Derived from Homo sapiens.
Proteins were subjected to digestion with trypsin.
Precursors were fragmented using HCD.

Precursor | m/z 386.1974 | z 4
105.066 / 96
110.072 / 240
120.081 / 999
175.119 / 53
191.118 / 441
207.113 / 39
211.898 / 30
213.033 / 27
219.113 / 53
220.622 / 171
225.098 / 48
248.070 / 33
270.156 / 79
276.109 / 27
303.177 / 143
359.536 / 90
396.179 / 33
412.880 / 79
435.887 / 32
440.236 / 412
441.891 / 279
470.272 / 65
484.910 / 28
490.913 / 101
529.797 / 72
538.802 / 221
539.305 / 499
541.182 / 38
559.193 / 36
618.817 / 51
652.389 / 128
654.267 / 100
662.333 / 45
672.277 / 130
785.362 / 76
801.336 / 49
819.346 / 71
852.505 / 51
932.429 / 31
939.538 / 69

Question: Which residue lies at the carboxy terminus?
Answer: Arginine, R.

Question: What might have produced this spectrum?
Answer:
  AFSC(cam)HSSLIVHQR, confident

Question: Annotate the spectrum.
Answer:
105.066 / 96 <unassigned>
110.072 / 240 <immonium H>
120.081 / 999 <immonium F>
175.119 / 53 <y1>
191.118 / 441 <a2>
207.113 / 39 <unassigned>
211.898 / 30 <unassigned>
213.033 / 27 <unassigned>
219.113 / 53 <b2>
220.622 / 171 <y3^2>
225.098 / 48 <int. HS>
248.070 / 33 <int. SC(cam)>
270.156 / 79 <y4^2>
276.109 / 27 <unassigned>
303.177 / 143 <y2>
359.536 / 90 <y9^3>
396.179 / 33 <unassigned>
412.880 / 79 <y10^3>
435.887 / 32 <unassigned>
440.236 / 412 <y3>
441.891 / 279 <y11^3>
470.272 / 65 <y8^2>
484.910 / 28 <unassigned>
490.913 / 101 <y12^3>
529.797 / 72 <y9-H2O^2>
538.802 / 221 <y9^2>
539.305 / 499 <y4>
541.182 / 38 <unassigned>
559.193 / 36 <unassigned>
618.817 / 51 <y10^2>
652.389 / 128 <y5>
654.267 / 100 <unassigned>
662.333 / 45 <y11^2>
672.277 / 130 <unassigned>
785.362 / 76 <unassigned>
801.336 / 49 <unassigned>
819.346 / 71 <unassigned>
852.505 / 51 <y7>
932.429 / 31 <unassigned>
939.538 / 69 <y8>

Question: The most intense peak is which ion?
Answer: m/z 120.081 is immonium F: the immonium ion of phenylalanine.